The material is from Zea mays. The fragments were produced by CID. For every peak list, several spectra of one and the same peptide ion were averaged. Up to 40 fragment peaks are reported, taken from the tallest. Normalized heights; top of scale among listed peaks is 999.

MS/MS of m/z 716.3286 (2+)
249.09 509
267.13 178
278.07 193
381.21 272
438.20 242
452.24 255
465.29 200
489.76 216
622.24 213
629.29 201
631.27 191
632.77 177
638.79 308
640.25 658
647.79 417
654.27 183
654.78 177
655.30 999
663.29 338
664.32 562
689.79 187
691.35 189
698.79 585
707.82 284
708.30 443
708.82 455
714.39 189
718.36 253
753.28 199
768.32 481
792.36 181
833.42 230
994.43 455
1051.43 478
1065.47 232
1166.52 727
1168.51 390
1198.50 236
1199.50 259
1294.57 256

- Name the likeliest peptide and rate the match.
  {"HQTASDQPDAFSK": "99%"}

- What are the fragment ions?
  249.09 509 b_2-NH3
267.13 178 ?
278.07 193 ?
381.21 272 y_3
438.20 242 b_4
452.24 255 y_4
465.29 200 ?
489.76 216 ?
622.24 213 b_6-H2O
629.29 201 ?
631.27 191 ?
632.77 177 ?
638.79 308 y_12-H2O(2+)
640.25 658 b_6
647.79 417 y_12(2+)
654.27 183 ?
654.78 177 ?
655.30 999 ?
663.29 338 ?
664.32 562 y_6
689.79 187 ?
691.35 189 ?
698.79 585 ?
707.82 284 ?
708.30 443 ?
708.82 455 ?
714.39 189 ?
718.36 253 ?
753.28 199 ?
768.32 481 b_7
792.36 181 ?
833.42 230 ?
994.43 455 y_9
1051.43 478 b_10
1065.47 232 y_10
1166.52 727 y_11
1168.51 390 ?
1198.50 236 b_11
1199.50 259 b_11 M+1
1294.57 256 y_12

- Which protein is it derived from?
  Ninja-family protein 7 (B4FXN6), residues 146 to 158; number of other genes with the same peptide: 1.

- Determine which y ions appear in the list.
  y3, y4, y6, y9, y10, y11 and y12.

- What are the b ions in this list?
  b4, b6, b7, b10 and b11.